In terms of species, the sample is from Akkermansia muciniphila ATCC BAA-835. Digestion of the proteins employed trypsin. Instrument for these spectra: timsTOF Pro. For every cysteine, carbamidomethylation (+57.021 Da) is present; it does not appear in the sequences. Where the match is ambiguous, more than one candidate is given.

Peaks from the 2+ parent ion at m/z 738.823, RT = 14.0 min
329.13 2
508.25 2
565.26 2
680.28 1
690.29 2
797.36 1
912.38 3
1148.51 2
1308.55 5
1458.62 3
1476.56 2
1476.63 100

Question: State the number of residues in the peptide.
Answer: Residues: 13.

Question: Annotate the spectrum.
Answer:
ion	m/z
y4	508.25
y7 +TGM	797.36
y8 +D	912.38
y10 +HV	1148.51
y11 +C	1308.55
y12²⁺ +A	690.29
b3 +PAC	329.13
b5 +HV	565.26
b6 +D	680.28
parent	1476.63

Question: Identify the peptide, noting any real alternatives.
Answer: PACHVDTGMGFER, 99%

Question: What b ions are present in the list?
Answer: b3, b5 and b6.

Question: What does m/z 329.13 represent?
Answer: m/z 329.13 corresponds to b3, i.e. the first 3 residues (PAC), charge 1+.

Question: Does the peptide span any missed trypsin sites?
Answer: Missed sites: 0.